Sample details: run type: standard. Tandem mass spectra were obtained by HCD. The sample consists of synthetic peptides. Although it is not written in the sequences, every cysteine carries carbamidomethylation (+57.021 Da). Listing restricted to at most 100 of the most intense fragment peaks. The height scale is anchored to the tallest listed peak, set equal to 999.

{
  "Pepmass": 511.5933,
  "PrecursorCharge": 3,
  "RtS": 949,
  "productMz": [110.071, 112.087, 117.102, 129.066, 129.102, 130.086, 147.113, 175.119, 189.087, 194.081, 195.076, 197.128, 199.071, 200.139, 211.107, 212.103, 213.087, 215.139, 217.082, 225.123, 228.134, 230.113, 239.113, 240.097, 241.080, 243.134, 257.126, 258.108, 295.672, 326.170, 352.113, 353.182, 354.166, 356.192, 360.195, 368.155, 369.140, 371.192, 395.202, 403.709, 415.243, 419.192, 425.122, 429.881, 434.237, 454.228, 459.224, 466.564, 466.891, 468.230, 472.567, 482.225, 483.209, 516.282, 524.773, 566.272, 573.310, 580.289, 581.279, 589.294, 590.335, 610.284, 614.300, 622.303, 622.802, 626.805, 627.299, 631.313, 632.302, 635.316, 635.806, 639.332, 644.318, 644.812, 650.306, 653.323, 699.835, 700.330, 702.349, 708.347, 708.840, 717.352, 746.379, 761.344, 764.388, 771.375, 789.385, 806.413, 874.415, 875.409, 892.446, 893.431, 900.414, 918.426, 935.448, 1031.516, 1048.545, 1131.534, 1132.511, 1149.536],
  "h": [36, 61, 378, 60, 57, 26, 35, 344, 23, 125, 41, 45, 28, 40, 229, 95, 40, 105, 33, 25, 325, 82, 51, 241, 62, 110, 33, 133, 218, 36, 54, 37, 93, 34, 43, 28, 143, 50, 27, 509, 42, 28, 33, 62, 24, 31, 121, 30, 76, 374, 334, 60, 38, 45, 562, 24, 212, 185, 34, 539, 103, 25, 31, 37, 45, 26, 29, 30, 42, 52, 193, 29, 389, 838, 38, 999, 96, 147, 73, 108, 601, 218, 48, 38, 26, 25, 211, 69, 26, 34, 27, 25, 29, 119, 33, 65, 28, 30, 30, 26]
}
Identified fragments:
y1 175.119
y5 590.335
y5^2 295.672
y6^2 360.195
y7 806.413
y7^2 403.709
y8 935.448
y8^2 468.230
y9 1048.545
y9^2 524.773
y10^2 589.294
y11^2 653.323
y12^2 717.352
b2 228.134
b3 356.192
y3-NH3 415.243
y5-NH3 573.310
y6-NH3 702.349
y7-NH3 789.385
y8-NH3 918.426
y8-H2O^2 459.224
y9-NH3 1031.516
y10-H2O^2 580.289
y11-H2O^2 644.318
y11-NH3^2 644.812
y12-H2O^2 708.347
y12-NH3^2 708.840
b2-NH3 211.107
a2 200.139
int ES-CO 189.087
int ES-H2O 199.071
int EL-CO 215.139
int ES 217.082
int EL-H2O 225.123
int QE-CO 230.113
int QE-H2O 240.097
int EL 243.134
int QQ 257.126
int QE 258.108
int QEL-H2O 353.182
int QEL 371.192
imm R-NH3 112.087
Candidates: {"VQQELESEGTTRR": "near certain, 99%"}
Modified residues: none
Molecular formula: C61H105N21O25
Calculated monoisotopic mass: 1531.7590 Da
Backbone bonds with an ion: 9 of 12